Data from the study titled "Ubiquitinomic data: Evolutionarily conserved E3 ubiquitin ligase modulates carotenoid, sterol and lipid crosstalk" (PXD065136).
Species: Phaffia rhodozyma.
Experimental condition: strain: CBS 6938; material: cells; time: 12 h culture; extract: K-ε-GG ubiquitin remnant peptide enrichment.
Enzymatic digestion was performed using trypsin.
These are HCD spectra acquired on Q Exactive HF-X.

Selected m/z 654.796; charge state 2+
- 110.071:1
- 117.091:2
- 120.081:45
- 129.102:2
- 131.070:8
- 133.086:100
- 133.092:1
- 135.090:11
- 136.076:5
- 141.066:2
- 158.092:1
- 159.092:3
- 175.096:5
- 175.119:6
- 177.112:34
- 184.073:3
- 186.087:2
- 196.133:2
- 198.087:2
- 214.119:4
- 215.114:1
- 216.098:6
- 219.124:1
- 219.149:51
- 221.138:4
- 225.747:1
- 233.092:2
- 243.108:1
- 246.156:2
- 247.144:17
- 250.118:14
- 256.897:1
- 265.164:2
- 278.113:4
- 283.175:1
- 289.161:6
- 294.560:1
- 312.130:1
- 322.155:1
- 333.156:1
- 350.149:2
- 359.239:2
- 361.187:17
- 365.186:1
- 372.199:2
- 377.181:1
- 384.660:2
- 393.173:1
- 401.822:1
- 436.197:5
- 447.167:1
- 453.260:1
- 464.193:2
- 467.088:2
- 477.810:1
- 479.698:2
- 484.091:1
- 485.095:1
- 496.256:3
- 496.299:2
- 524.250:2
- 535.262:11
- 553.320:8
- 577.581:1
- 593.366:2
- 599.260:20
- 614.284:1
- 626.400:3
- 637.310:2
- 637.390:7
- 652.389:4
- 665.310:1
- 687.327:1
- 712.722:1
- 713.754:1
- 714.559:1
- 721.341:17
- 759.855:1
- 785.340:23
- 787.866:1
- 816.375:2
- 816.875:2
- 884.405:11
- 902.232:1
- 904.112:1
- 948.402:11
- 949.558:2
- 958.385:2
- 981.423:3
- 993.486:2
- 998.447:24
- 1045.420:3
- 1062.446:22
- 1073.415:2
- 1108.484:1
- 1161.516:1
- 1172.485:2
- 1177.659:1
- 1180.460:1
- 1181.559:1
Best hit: FVNYWYM[Oxidation]GGR
Posterior probability: 99%
Formula: C62H81N15O15S; Monoisotopic mass: 1307.5757 Da; Bond coverage: 8 of 9; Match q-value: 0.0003; Stretches of unproven order: none
Explained peaks: 175.12 y1 +R | 289.16 y3 +GG | 436.20 y4 +M[Oxidation] | 599.26 y5 +Y | 785.34 y6 +W | 393.17 y6(2+) | 948.40 y7 +Y | 1062.45 y8 +N | 1161.52 y9 +V | 247.14 b2 +FV | 361.19 b3 +N | 524.25 b4 +Y | 158.09 y1-17 | 215.11 y2-17 | 372.20 y4-64 | 535.26 y5-64 | 721.34 y6-64 | 384.66 y6-17(2+) | 884.41 y7-64 | 998.45 y8-64 | 1045.42 y8-17 | 219.15 a2 | 496.26 a4 | 377.18 internal VNY | 464.19 internal NYW | 120.08 immonium F | 136.08 immonium Y | 159.09 immonium W
Looks chimeric with: GGAGSGGGSC[Carbamidomethyl]YGC[Carbamidomethyl]GQVGHLAR (3+, m/z 655.62): 186.09 b3 | 243.11 b4 | 246.16 y2 | 359.24 y3 | 496.30 y4 | 553.32 y5 | 652.39 y6